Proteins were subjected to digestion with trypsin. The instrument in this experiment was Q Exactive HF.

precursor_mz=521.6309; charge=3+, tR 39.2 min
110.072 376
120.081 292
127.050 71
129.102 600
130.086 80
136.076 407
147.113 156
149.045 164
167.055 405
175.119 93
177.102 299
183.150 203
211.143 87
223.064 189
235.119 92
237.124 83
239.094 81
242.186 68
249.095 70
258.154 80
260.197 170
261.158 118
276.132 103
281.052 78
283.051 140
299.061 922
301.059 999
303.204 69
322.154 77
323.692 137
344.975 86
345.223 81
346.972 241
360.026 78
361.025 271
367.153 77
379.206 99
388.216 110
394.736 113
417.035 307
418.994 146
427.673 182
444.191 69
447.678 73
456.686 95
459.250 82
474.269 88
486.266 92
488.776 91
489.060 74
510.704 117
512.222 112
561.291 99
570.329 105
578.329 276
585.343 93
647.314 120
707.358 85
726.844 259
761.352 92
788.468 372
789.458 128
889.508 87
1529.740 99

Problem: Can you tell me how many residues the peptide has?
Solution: The peptide has 14 residues.

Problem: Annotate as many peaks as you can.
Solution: {"y(1) +K": 147.113, "y(3) +VG": 303.204, "y(5) +FQ": 578.329, "y(7) +PI": 788.468, "y(7)^2+": 394.736, "y(8) +T": 889.508, "y(10)^2+ +HL": 570.329, "b(5)": 561.291, "b(7)^2+ +LT": 388.216, "y(1)-H2O": 129.102, "y(1)-NH3": 130.086, "b(7)-H2O^2+": 379.206, "imm. H": 110.072, "imm. F": 120.081}

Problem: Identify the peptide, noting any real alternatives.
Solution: SKAHHLTPIFQVGK, confident, 99%

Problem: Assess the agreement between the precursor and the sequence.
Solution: -1.3 ppm, based on a calculated m/z of 521.6316.